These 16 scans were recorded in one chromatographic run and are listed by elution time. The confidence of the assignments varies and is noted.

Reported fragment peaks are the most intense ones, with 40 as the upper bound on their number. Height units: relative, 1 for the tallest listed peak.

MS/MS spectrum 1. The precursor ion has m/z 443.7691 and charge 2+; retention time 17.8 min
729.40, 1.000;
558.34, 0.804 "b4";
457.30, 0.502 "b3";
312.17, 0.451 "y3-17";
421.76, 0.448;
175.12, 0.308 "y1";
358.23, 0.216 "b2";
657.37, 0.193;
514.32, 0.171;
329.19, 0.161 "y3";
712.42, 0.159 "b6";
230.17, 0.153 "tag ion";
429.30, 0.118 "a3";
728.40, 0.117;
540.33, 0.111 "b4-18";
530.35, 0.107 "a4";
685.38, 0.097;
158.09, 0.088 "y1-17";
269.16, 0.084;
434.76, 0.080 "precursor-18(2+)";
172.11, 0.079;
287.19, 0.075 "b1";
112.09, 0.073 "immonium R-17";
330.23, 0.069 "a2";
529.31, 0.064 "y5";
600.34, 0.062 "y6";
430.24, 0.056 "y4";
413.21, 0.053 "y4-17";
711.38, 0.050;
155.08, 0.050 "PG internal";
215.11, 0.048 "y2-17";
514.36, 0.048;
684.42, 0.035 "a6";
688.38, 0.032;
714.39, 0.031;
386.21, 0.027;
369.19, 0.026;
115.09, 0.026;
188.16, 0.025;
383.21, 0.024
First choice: (tmt)-GAVTPGR (confidence 75%)

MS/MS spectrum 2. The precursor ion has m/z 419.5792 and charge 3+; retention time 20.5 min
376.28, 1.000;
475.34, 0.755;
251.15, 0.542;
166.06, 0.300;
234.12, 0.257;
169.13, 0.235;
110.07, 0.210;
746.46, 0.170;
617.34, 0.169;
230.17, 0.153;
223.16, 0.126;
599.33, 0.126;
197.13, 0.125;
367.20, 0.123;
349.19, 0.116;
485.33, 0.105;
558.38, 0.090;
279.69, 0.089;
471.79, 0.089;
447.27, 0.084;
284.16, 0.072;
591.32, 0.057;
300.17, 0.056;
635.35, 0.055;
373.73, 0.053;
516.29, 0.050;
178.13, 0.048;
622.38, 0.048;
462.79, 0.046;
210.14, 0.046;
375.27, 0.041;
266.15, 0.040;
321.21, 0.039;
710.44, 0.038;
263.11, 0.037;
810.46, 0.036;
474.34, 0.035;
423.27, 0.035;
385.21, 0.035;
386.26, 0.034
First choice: unknown

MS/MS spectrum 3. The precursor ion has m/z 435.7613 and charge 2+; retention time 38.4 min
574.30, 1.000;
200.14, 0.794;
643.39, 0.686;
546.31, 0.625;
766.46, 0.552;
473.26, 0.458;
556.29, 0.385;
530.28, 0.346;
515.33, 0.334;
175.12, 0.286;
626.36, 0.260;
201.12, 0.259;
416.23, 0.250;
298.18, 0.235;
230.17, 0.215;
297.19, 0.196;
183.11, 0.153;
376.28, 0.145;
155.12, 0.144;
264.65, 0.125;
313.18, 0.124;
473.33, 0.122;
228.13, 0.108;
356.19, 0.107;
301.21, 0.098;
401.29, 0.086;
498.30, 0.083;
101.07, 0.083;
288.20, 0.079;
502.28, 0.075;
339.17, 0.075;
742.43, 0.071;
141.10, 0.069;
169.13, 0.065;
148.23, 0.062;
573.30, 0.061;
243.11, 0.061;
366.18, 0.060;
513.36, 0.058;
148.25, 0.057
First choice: unknown

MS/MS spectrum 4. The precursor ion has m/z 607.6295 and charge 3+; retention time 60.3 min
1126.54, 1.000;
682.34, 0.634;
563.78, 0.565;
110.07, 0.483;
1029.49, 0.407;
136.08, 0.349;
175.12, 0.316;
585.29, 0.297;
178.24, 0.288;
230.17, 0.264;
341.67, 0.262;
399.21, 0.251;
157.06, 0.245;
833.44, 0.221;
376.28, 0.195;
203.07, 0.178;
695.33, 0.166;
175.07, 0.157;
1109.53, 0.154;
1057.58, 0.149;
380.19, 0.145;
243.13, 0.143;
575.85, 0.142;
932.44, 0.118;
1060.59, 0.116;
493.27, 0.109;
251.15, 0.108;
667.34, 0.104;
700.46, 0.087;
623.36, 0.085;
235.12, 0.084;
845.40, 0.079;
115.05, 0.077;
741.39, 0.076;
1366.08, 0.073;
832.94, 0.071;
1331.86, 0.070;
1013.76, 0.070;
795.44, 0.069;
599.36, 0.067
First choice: no peptide assigned

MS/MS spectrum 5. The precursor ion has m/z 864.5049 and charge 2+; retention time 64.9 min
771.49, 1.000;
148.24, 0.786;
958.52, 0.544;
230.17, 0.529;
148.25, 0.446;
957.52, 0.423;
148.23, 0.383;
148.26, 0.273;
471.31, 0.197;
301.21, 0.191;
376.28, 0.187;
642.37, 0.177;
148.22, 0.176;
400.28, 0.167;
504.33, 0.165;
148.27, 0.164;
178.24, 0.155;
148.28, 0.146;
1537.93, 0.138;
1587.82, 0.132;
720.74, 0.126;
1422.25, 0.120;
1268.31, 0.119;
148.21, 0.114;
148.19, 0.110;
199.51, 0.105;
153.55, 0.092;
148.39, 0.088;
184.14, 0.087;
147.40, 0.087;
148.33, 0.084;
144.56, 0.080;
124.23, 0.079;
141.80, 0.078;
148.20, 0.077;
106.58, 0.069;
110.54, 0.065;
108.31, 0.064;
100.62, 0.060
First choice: unknown

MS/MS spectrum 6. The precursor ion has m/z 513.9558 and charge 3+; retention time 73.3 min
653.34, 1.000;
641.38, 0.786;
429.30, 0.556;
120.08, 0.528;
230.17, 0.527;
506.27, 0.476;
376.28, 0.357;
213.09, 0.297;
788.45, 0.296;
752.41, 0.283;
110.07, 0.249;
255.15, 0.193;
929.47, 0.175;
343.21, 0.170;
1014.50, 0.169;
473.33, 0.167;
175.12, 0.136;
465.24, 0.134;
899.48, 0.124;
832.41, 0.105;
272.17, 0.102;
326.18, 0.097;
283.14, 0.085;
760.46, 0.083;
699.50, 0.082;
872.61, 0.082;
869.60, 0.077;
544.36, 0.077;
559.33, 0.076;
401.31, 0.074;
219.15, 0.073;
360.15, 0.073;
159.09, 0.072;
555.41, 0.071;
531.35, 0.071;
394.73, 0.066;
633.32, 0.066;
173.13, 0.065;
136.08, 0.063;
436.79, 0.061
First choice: no reliable match

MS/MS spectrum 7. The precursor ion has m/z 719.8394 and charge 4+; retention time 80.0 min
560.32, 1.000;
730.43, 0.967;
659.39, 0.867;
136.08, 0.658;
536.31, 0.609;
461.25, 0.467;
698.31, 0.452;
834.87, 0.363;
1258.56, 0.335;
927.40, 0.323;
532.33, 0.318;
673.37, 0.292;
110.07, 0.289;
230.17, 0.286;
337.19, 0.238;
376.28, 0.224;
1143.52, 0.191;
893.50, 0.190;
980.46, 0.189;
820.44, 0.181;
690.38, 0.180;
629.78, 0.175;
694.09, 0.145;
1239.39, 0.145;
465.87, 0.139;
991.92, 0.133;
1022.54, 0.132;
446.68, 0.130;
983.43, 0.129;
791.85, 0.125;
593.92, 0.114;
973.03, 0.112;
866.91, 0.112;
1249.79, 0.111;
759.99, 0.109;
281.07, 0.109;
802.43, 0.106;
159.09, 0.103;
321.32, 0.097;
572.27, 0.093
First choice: no confident match
Seems to contain ions of: (tmt)-GSSVVAYEGQSWHDYC(cam)FHC(cam)K(tmt) [z=4] - y1 376.28, b3 461.25, y2 536.31, b4 560.32, b5 659.39, y3 673.37, b6 730.43, y4 820.44, b7 893.50, y5 980.46, b8 1022.54, y7 1258.56

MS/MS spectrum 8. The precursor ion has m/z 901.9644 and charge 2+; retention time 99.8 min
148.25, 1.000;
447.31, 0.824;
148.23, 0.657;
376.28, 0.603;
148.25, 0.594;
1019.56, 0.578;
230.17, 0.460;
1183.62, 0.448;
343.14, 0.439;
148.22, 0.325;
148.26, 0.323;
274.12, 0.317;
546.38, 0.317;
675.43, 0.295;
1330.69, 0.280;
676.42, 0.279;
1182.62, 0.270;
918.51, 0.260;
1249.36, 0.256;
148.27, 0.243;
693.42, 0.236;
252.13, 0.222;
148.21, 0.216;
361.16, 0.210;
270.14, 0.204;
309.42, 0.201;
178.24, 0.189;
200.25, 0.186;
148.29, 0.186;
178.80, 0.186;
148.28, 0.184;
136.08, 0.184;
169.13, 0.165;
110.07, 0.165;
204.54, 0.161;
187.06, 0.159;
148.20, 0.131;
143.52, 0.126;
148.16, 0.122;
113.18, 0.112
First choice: no confident match

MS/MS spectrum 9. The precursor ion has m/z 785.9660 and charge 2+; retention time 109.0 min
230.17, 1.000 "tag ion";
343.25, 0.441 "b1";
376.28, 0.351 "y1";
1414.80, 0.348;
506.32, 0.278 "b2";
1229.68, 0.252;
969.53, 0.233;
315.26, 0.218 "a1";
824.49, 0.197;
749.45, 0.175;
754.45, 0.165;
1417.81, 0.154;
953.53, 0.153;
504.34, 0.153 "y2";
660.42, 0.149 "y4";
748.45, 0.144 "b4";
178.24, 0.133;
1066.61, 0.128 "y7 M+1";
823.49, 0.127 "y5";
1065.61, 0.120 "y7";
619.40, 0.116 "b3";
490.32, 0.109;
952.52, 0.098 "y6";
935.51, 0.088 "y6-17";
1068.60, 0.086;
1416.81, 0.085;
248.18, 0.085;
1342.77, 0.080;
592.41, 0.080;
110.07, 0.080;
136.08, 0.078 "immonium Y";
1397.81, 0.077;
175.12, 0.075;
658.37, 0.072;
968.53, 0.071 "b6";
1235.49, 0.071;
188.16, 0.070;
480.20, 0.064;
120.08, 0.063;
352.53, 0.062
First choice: (tmt)-LYIEYGVQK(tmt) (confidence 99%)

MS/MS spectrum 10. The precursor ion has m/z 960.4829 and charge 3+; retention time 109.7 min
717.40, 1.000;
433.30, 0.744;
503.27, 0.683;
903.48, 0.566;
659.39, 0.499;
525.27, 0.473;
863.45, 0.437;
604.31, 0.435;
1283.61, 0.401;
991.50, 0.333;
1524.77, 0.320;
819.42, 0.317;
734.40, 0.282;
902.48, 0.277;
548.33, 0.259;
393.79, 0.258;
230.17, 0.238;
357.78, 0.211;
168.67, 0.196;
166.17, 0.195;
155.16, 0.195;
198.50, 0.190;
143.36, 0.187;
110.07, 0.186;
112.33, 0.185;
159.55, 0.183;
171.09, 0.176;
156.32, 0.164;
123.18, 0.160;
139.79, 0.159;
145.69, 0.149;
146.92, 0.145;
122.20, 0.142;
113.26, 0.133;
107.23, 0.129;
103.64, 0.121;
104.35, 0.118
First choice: no peptide assigned

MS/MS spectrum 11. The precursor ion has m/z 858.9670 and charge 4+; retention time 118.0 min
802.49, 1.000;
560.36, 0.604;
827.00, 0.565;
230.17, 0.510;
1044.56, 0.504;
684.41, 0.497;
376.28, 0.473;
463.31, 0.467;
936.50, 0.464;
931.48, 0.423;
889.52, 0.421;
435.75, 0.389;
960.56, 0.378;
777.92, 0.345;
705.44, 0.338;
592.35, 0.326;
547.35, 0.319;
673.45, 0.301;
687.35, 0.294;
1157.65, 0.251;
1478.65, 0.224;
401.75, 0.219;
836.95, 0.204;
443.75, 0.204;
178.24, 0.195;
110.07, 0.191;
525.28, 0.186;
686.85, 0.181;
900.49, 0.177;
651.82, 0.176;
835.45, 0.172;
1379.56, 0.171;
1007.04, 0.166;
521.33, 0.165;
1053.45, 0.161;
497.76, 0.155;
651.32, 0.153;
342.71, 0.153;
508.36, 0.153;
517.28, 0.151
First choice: none found

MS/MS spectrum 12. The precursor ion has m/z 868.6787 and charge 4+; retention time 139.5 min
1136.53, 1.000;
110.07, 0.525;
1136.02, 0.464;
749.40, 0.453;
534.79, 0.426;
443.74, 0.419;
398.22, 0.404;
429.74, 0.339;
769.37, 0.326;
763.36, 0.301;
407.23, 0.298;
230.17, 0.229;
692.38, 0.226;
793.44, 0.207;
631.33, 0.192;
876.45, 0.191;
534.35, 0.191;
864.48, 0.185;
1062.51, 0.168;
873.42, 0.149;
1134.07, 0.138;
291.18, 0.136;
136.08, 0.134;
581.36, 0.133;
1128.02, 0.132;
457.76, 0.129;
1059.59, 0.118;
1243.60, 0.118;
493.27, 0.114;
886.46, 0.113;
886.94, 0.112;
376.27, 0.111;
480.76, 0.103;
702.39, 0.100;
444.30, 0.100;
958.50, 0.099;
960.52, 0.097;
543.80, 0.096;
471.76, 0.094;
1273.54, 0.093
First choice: no reliable match

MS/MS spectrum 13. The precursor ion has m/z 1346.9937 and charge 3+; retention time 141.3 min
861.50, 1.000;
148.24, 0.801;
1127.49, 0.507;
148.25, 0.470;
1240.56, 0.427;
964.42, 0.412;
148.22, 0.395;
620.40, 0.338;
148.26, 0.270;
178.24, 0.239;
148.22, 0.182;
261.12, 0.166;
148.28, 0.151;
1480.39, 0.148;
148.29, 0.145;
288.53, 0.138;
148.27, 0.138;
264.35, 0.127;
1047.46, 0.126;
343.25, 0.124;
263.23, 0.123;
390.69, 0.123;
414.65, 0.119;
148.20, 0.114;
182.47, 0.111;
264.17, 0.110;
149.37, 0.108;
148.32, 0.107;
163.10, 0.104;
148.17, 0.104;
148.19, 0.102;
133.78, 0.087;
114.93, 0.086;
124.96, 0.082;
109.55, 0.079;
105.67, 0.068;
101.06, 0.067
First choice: unidentified

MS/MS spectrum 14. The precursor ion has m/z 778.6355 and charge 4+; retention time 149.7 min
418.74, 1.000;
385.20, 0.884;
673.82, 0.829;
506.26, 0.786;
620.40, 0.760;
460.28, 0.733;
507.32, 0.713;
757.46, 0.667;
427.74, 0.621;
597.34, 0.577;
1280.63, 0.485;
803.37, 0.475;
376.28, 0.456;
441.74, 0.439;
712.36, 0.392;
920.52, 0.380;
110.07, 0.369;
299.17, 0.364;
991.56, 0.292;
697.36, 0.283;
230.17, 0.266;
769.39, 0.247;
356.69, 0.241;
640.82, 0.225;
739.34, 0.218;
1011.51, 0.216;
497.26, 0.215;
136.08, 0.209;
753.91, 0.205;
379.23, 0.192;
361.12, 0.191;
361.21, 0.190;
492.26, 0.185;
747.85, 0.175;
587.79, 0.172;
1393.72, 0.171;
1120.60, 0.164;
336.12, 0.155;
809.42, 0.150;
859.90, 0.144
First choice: no reliable match

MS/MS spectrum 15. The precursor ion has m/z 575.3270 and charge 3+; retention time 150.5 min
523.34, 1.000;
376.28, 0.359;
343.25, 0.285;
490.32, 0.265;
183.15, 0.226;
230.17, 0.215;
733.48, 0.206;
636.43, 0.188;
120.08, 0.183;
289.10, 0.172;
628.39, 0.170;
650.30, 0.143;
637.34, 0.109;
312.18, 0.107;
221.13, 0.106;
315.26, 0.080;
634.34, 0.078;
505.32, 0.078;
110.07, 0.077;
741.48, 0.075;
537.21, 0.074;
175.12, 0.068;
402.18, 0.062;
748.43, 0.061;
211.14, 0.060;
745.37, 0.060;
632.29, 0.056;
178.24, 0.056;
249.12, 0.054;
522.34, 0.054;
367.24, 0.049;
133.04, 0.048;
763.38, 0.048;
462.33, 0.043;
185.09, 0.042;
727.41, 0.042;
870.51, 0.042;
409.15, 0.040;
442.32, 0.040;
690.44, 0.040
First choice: none found

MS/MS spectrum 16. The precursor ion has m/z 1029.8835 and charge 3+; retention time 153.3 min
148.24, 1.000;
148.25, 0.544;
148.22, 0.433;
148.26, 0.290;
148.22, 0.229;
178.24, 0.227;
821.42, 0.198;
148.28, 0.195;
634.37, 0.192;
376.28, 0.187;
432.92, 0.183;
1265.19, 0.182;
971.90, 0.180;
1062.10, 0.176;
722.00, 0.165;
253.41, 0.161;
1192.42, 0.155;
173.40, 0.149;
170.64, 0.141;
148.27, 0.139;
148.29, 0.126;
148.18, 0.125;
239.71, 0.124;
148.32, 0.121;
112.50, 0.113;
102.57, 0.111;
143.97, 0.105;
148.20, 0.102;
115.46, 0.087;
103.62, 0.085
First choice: none found

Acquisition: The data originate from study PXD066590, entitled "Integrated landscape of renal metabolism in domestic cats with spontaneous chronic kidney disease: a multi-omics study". Sample source (organism): Felis catus. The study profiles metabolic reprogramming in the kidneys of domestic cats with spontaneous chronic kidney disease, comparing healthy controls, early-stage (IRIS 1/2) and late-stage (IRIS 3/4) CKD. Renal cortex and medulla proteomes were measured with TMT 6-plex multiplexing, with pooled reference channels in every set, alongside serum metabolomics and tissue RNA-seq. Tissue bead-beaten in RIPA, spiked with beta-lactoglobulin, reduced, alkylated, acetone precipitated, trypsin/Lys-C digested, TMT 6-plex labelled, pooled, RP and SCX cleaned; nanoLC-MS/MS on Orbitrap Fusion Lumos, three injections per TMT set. Recorded for this sample: material: kidney medulla. The digesting enzyme was trypsin. Instrument: Orbitrap Fusion Lumos.